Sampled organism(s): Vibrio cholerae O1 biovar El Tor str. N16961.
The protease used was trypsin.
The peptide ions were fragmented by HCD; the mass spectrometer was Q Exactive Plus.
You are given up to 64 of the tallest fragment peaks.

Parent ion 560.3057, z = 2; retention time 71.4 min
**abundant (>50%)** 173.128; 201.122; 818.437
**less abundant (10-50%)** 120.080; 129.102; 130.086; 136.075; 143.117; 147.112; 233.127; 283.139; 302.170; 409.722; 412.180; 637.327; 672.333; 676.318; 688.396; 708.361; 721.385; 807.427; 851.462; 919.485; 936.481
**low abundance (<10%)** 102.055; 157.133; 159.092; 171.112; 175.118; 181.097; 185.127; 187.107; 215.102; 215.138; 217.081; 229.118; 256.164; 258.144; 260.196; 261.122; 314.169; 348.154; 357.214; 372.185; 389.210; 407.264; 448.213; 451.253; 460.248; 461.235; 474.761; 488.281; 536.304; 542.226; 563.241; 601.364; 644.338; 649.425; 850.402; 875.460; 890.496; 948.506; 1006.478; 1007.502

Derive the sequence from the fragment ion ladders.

Since the precursor at m/z 560.3057 has charge 2+, its neutral mass is 1118.597 Da.

The y ions, taken from the C-terminus, build up from water plus a proton (19.018):
y1 147.112: +128.094 = K
y2 260.196: +113.084 = L/I
y3 407.264: +147.068 = F
y4 536.304: +129.040 = E
y6 721.385: +185.081 = maybe A + N, or G + Q; order not shown
y7 818.437: +97.052 = P
y8 919.485: +101.048 = T
Last y ion to whole peptide (MH+): 200.12 = maybe L/I + S, or T + V; order not shown

b ladder from the N-terminus, baseline proton = 1.007:
b2 201.122: +200.115 = maybe L/I + S, or T + V; order not shown
b3 302.170: +101.048 = T

Combined: [gap 200.115]TP[gap 185.081]EFLK. These steps give only the mass of each gap. I and L are not distinguished.

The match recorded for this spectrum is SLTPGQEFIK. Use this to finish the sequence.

SL accounts for the 200.115 gap (calc. 200.116).
GQ accounts for the 185.081 gap (calc. 185.080).
The whole peptide comes to 1118.597 Da, against 1118.597 measured.

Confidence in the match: very strong
Fragment matches:
102.055 immonium E
120.080 immonium F
129.102 y1-H2O
130.086 y1-NH3
147.112 y1
173.128 a2
201.122 b2
215.138 LT internal
260.196 y2
283.139 PGQ internal
302.170 b3
407.264 y3
409.722 y7 2+
412.180 PGQE internal
460.248 y8 2+
536.304 y4
672.333 PGQEFI internal
721.385 y6
818.437 y7
919.485 y8